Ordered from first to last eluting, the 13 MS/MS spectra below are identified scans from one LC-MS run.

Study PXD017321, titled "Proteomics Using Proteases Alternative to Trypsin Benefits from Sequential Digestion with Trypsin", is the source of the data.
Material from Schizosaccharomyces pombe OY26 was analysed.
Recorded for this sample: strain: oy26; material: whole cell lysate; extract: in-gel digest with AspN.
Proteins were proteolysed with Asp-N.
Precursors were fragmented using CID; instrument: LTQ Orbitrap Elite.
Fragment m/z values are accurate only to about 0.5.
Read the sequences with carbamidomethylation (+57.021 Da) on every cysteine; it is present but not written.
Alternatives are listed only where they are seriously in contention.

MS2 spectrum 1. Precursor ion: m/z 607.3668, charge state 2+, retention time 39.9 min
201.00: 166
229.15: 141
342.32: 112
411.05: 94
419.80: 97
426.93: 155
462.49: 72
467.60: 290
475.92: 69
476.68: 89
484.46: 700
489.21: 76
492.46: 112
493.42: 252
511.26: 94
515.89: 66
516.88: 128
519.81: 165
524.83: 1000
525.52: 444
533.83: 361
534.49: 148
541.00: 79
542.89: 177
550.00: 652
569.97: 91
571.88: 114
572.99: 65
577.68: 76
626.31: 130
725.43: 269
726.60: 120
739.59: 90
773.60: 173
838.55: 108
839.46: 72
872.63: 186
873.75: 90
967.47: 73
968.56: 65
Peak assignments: {"b9++ or y9-H2O++": 484.46, "y10++": 550.00, "b10++": 533.83, "b6+": 725.43, "y9++": 493.42, "y8+": 872.63, "y7+": 773.60, "b2+": 229.15, "b6+ isotope": 726.60, "b3+": 342.32, "y8+ isotope": 873.75, "y10-H2O++": 541.00, "y5+": 489.21}
Best match: DLIVRKGGKVE (confidence 99%)
Mass error: +0.0 ppm; Measured neutral mass: 1212.719 Da

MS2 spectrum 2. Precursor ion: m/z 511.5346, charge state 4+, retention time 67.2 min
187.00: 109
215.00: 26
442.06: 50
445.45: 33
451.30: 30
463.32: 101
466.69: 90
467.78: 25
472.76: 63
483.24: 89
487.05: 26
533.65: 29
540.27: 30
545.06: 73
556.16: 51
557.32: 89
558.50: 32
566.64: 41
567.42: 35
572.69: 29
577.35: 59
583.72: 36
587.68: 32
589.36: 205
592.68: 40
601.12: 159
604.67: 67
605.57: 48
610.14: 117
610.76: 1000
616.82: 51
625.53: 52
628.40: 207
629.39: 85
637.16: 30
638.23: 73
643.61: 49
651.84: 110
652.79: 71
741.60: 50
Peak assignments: {"y15+++": 610.76, "y6+": 628.40, "b10++": 651.84, "a2+": 187.00, "y5+": 557.32, "y6+ isotope": 629.39, "y11++": 625.53, "y7+": 741.60, "y5+ isotope": 558.50, "b2+": 215.00}
Best match: DVYRLM(+15.99)HENKIAGRIVL (confidence 99%)
Mass error: -0.1 ppm; Measured neutral mass: 2042.109 Da

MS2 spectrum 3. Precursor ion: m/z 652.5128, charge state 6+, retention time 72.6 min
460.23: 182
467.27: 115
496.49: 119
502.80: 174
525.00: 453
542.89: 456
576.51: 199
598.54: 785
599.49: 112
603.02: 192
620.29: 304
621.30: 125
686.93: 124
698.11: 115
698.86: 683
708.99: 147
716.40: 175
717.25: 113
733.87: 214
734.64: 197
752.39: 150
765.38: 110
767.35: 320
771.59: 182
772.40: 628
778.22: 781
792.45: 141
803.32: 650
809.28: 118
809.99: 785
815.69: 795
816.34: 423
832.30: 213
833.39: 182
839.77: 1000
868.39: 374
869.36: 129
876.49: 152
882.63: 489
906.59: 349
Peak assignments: {"b24+++": 815.69, "y11++": 598.54, "y24+++": 803.32, "y17++ or b26+++": 882.63, "y10++": 525.00, "y14++": 733.87, "y25+++": 832.30, "b13++": 708.99, "y7+": 792.45, "y9++": 496.49}
Best match: DKSKATRKVSALMSPGLPHAAPSLAEAFGQAPENKAHP (confidence 90%)
Mass error: +0.3 ppm; Measured neutral mass: 3909.033 Da

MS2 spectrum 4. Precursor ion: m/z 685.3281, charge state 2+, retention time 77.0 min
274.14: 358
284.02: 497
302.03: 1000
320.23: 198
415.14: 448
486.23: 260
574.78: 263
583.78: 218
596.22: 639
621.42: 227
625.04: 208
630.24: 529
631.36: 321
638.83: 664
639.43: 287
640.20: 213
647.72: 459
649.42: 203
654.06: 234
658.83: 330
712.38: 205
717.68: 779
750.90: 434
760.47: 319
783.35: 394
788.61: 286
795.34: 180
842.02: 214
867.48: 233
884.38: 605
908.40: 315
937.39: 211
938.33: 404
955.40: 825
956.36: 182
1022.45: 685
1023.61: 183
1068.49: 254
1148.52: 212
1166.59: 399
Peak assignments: {"b2+": 302.03, "y10+": 955.40, "b9+": 1022.45, "y9+": 884.38, "b2-H2O+": 284.02, "b12++": 647.72, "b3+": 415.14, "b11+": 1166.59, "y8+": 783.35, "a2+": 274.14, "b8+": 908.40, "b4+": 486.23, "y11+": 1068.49, "b11++": 583.78, "b11-H2O+": 1148.52, "y10-H2O+": 937.39, "y7+": 712.38, "b9+ isotope": 1023.61, "y10+ isotope": 956.36, "b7+": 795.34}
Best match: DWIATAHLNGSQG (confidence 99%)
Mass error: -0.4 ppm; Measured neutral mass: 1368.642 Da

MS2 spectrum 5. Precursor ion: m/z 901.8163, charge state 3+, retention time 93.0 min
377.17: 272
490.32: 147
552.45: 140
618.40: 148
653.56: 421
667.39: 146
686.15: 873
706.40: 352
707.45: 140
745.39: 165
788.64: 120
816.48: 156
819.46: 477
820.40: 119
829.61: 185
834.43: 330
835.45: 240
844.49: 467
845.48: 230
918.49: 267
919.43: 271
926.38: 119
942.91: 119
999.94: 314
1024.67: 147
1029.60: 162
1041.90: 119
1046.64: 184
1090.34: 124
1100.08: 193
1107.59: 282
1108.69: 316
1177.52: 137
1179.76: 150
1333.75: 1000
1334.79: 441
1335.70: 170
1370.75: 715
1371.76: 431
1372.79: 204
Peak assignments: {"b12+": 1333.75, "y12++": 686.15, "y12+": 1370.75, "y7+": 819.46, "b12+ isotope": 1334.79, "y12+ isotope": 1371.76, "y6+": 706.40, "b7-H2O+": 834.43, "b18++": 999.94, "y20++": 1107.59, "b3+": 377.17, "y8+": 918.49, "b15++": 829.61, "y9+": 1046.64, "y9-NH3+": 1029.60, "b4+": 490.32, "b12++": 667.39, "y6+ isotope": 707.45, "b10+": 1177.52, "b20-H2O++": 1090.34, "y7+ isotope": 820.40, "y17++": 926.38, "b17++": 942.91}
Best match: DFNLPKHPEVGVPNLQVIKACQSL (confidence 90%)
Mass error: +2.1 ppm; Measured neutral mass: 2702.427 Da

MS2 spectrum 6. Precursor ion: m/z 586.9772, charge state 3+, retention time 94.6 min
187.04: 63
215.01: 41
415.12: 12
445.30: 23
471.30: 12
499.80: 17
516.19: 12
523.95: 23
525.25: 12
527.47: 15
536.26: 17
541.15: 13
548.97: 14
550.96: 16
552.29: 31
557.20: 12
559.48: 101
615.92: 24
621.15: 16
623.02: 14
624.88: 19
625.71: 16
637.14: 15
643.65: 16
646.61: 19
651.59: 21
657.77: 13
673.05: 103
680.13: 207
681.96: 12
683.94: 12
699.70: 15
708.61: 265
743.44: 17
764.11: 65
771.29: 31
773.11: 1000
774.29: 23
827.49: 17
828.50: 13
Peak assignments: {"y14++": 773.11, "y13++": 708.61, "y12++": 673.05, "y10++": 559.48, "y14-H2O++": 764.11, "a2+": 187.04, "b2+": 215.01, "y11++": 615.92, "y9++": 523.95}
Best match: DVEANIAALMQATKQR (confidence 90%)
Mass error: +0.2 ppm; Measured neutral mass: 1757.910 Da

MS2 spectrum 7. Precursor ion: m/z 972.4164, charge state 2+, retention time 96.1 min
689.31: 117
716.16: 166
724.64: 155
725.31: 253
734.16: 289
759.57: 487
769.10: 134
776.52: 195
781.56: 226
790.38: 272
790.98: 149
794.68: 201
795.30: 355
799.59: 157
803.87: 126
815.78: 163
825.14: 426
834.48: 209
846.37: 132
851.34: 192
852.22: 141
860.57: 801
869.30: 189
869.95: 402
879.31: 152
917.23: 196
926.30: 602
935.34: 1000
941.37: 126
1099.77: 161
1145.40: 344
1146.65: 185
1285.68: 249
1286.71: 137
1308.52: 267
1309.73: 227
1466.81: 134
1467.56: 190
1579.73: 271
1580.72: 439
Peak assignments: {"b18++": 935.34, "b7+": 759.57, "b11+": 1145.40, "b15++ or y16-H2O++": 790.38, "b15+": 1579.73, "b12+": 1308.52, "y16++ or y8+": 799.59, "b14+": 1466.81, "b8+": 846.37, "b9-H2O+": 941.37}
Best match: DCAFAGHSLGEYSALSAMG (confidence 99%)
Mass error: -0.4 ppm; Measured neutral mass: 1942.818 Da

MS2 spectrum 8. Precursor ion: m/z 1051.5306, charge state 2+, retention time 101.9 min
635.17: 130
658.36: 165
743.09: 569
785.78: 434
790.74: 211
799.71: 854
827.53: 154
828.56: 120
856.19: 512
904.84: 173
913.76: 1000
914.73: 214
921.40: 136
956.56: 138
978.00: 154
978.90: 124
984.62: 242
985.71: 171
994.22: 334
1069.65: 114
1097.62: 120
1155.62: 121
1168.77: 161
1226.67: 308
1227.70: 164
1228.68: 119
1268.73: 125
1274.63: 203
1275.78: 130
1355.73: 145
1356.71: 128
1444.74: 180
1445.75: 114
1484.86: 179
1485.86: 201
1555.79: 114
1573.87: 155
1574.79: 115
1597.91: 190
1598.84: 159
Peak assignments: {"b16++": 913.76, "b14++": 799.71, "b13++": 743.09, "b15++": 856.19, "y17++": 994.22, "b11+": 1226.67, "b9+": 984.62, "y10+": 1274.63, "b13+ isotope": 1485.86, "b14+": 1597.91, "y12+": 1444.74, "b13+": 1484.86, "b9+ isotope": 985.71, "b6+": 658.36, "b11+ isotope": 1227.70, "b14+ isotope": 1598.84, "y13+": 1573.87, "b17++": 978.00, "b12+": 1355.73, "a9+": 956.56, "y10+ isotope": 1275.78, "b12+ isotope": 1356.71, "b10+": 1097.62, "y13+ isotope": 1574.79, "y12+ isotope": 1445.75, "a10+": 1069.65, "y13-H2O+": 1555.79}
Best match: DTLAKEGIRLEEEIIDEE (confidence 99%)
Mass error: +1.9 ppm; Measured neutral mass: 2101.047 Da

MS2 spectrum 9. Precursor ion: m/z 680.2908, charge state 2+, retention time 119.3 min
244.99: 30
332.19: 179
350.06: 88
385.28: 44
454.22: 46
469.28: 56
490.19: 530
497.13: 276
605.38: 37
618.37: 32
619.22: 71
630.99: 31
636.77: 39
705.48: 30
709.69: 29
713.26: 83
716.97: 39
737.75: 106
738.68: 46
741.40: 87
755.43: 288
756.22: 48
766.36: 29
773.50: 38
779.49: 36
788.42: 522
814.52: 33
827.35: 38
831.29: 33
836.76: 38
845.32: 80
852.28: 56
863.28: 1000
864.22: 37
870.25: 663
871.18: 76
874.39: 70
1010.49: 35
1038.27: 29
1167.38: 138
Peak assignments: {"y8+": 863.28, "b7+": 870.25, "y5+": 490.19, "b4+": 497.13, "b3-H2O+": 332.19, "b10+": 1167.38, "b3+": 350.06, "b6+": 741.40, "a6+": 713.26, "y8-H2O+": 845.32, "b7+ isotope": 871.18, "y6+": 619.22, "b7-H2O+": 852.28, "a4+": 469.28, "y8+ isotope": 864.22, "b9+": 1038.27, "y7+": 766.36}
Best match: DSFFPFEPAESS (confidence 99%)
Mass error: +0.3 ppm; Measured neutral mass: 1358.567 Da

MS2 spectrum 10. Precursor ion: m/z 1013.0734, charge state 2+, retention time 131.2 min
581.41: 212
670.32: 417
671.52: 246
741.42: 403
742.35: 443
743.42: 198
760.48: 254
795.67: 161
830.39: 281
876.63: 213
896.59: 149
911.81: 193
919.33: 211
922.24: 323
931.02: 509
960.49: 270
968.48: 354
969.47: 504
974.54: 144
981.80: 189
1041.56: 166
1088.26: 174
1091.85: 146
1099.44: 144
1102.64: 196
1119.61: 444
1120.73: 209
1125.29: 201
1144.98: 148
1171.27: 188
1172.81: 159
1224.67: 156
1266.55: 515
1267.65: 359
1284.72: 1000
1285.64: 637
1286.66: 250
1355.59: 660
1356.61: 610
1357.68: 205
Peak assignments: {"b11+": 1284.72, "b12+": 1355.59, "b11+ isotope": 1285.64, "b12+ isotope": 1356.61, "b11-H2O+": 1266.55, "y7+": 670.32, "y8+": 741.42, "b11-H2O+ isotope": 1267.65, "b18++": 968.48, "y11+": 1099.44}
Best match: DLRVIESLNMIAPGTLLVA (confidence 90%)
Mass error: -0.9 ppm; Measured neutral mass: 2024.132 Da

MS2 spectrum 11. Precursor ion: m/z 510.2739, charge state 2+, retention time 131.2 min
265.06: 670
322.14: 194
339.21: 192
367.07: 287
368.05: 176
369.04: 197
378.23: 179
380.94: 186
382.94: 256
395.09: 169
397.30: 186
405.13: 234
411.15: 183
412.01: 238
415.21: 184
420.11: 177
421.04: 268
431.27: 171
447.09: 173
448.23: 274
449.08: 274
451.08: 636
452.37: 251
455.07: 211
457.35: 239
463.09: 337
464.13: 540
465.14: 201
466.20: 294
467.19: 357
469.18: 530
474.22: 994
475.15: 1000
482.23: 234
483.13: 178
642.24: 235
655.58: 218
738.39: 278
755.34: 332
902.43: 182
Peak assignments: {"y2+": 265.06, "b7+": 755.34, "b7-NH3+": 738.39, "b6+": 642.24, "b4+": 415.21, "b8+": 902.43, "y3+": 378.23}
Best match: DELGNLLFV (confidence 90%)
Mass error: -0.3 ppm; Measured neutral mass: 1018.533 Da

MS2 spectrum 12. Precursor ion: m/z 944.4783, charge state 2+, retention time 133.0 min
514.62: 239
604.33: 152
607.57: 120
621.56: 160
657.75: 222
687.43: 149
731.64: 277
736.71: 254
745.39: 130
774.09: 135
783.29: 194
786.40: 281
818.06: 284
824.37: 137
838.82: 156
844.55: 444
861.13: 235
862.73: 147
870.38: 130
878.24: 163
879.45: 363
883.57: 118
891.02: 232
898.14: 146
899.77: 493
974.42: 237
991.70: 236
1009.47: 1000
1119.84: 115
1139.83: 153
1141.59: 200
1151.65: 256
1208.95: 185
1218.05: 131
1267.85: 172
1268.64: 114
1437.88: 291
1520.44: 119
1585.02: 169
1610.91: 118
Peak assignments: {"y9+": 1009.47, "y8-H2O+": 844.55, "b9+": 879.45, "b14+": 1437.88, "y7-H2O+": 731.64, "y9-H2O+": 991.70, "b12+": 1267.85, "b15+": 1585.02, "y6+": 621.56, "b11+": 1139.83, "y8+": 862.73}
Best match: DAASSYNAVFLQGIFATI (confidence 90%)
Mass error: +0.3 ppm; Measured neutral mass: 1886.942 Da

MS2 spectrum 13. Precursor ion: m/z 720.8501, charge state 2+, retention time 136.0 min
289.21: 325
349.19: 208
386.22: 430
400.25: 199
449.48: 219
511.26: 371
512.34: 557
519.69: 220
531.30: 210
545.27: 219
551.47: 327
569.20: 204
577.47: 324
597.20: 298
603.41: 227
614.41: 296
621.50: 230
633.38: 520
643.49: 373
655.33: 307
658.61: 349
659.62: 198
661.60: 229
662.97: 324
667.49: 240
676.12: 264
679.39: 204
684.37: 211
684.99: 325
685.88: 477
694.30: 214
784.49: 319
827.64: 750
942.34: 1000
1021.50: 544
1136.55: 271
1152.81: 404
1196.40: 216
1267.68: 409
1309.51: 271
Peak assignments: {"y8+": 942.34, "y7+": 827.64, "b3+": 386.22, "y11+": 1267.68, "y10+": 1152.81, "b2+": 289.21, "b5+": 614.41, "b11+": 1309.51, "b10+": 1196.40}
Best match: (+42.01)-MDPIDPELNEIL (confidence 99%)
Mass error: +0.2 ppm; Measured neutral mass: 1439.686 Da